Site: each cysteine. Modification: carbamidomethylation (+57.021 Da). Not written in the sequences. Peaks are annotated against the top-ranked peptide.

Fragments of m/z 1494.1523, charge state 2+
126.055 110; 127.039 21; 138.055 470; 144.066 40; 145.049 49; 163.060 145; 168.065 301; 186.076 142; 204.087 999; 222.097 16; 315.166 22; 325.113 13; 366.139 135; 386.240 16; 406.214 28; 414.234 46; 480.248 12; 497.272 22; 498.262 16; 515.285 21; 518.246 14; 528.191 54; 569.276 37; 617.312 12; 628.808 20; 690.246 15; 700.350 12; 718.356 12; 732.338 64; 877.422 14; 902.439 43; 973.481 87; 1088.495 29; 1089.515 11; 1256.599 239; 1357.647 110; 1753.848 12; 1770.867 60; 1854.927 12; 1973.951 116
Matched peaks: 138.055: ox HexNAc fragment, 144.066: ox HexNAc fragment, 168.065: ox HexNAc-2H2O, 186.076: ox HexNAc-H2O, 204.087: ox HexNAc, 315.166: b3, 366.139: ox HexHexNAc, 386.240: a4, 406.214: y3, 414.234: b4, 497.272: b5-H2O, 498.262: b5-NH3, 515.285: b5, 528.191: ox Hex2HexNAc, 569.276: y4, 628.808: y11^2, 732.338: y5, 902.439: y7, 973.481: y8, 1256.599: y11, 1357.647: y12, 1770.867: Y0, 1973.951: Y1
Peptide call: ISN[Glycan:HexNAc2Hex5]VTPADAGIYYCVK - strong, 90%
Formula: C125H199N21O60S
Theoretical neutral mass: 2986.2887 Da
Mass error: +0.5 ppm
Matched intensity: 86%
Bond coverage: 8 of 15
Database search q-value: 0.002
From protein: Tyrosine-protein phosphatase non-receptor type substrate 1 (Sirpa, P97797)
Position in protein: 108-123
Species: Mus musculus
Order taken from the database: I1-N3, P6-D8, G10-I11, C14-K16

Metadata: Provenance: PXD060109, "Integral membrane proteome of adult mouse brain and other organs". Organism of origin: Mus musculus. The sample: genotype: wild type; material: forebrain; extract: integral membrane fraction (carbonate-extracted); time: adult. Peptides were produced with trypsin as the protease.